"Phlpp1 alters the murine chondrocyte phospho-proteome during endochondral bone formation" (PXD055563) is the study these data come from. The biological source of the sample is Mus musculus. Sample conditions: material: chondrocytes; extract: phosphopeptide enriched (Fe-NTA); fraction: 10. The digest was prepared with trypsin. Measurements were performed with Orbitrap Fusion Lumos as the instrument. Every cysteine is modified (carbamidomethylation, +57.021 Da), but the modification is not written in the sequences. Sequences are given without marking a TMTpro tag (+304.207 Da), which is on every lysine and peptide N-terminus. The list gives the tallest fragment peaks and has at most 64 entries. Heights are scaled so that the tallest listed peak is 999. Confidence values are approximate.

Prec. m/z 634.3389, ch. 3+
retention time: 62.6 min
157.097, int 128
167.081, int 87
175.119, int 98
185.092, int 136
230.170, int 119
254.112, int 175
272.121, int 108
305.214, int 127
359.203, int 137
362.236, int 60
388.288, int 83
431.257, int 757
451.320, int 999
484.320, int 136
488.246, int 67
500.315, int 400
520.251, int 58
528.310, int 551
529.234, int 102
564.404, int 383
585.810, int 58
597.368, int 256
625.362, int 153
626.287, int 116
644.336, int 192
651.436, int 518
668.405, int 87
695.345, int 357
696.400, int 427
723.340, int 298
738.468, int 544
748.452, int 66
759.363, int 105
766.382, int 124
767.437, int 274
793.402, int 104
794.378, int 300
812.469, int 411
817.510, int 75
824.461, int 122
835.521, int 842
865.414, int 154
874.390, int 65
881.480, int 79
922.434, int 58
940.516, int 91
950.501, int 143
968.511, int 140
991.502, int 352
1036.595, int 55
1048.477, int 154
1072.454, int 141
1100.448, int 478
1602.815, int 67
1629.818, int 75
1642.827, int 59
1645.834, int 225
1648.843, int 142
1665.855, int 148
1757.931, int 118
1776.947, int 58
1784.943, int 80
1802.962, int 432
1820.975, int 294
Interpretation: GS[Phospho]PPAAGGSPSSLK
Conf.: 99%
Elemental formula: C67[13C]14H136N17[15N]4O28P
Share of listed intensity explained: 59%
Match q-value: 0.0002
Source protein: Krueppel-like factor 3 (Klf3, Q60980)
Residues: 70-83
Precursor neutral mass: 1899.995 Da
Peak identities: internal SP-CO (157.10) | internal SP-H2O (167.08) | internal SP (185.09) | intact tag (305.21) | b1 (362.24) | b2-H3PO4 (431.26) | y1 (451.32) | b3-H3PO4 (528.31) | b2 (529.23) | y2 (564.40) | b4-H3PO4 (625.36) | b3 (626.29) | y3 (651.44) | a4 (695.35) | b5-H3PO4 (696.40) | b4 (723.34) | y4 (738.47) | a5 (766.38) | b6-H3PO4 (767.44) | b5 (794.38) | y5-H2O (817.51) | b7-H3PO4 (824.46) | y5 (835.52) | b6 (865.41) | b8-H3PO4 (881.48) | b7 (922.43) | b9-H3PO4 (968.51) | y8 (1036.60) | b9-H2O (1048.48)